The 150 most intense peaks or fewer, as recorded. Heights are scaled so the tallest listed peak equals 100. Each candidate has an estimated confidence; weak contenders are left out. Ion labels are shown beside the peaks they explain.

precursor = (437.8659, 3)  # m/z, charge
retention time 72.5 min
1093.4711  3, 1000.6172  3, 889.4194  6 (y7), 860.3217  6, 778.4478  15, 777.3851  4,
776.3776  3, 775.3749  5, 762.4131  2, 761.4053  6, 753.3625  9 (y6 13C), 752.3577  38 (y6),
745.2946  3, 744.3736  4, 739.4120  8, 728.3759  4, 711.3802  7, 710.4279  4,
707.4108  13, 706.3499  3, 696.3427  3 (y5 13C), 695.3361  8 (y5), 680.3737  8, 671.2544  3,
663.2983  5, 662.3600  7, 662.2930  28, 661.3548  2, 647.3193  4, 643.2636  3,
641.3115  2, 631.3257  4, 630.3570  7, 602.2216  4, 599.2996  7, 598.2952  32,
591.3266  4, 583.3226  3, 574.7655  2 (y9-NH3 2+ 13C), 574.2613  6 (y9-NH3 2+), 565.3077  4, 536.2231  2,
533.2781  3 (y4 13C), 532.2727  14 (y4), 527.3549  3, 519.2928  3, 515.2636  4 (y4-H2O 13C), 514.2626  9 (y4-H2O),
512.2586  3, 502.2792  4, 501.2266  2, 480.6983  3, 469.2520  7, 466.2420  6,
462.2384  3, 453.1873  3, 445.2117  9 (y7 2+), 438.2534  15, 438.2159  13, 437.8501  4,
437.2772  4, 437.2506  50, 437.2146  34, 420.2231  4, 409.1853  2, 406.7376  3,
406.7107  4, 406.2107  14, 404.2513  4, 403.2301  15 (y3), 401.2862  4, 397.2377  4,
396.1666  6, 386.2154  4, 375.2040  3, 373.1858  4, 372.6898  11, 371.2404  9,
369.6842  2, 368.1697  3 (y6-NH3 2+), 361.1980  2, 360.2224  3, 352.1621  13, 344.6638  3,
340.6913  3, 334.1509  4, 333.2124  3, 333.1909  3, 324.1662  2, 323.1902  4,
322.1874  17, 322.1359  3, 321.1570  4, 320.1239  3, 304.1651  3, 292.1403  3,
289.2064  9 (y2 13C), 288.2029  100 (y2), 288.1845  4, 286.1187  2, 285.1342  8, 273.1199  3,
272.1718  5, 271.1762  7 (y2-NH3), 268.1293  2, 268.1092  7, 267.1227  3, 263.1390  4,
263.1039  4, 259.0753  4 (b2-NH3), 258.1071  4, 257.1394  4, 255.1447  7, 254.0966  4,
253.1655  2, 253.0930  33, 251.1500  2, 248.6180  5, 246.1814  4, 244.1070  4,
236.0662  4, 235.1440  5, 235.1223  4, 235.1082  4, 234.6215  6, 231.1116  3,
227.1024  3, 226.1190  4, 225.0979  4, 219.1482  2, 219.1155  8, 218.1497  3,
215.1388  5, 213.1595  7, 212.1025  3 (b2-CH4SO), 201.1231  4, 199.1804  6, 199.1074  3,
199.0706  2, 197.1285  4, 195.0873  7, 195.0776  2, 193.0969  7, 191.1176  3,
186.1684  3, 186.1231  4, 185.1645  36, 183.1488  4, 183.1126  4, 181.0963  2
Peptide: M(ox)QFHGYEDLR
Confidence: near certain
Chemical formula: C57H82N16O18S
Calculated monoisotopic mass: 1310.5714 Da
Precursor mass error: +3.4 ppm
Bond coverage: 6 of 9
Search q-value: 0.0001
Source protein: Glutamyl-tRNA(Gln) amidotransferase subunit A (gatA, Q8KFQ4)
Precursor neutral mass: 1310.576 Da
Order taken from the database: M1-F3, L9-R10

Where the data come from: Sample from Chlorobaculum tepidum TLS. Sample details: material: whole cell lysate; time: 40 hours post incubation. Peptides were produced with trypsin as the protease. The method of fragmentation was HCD.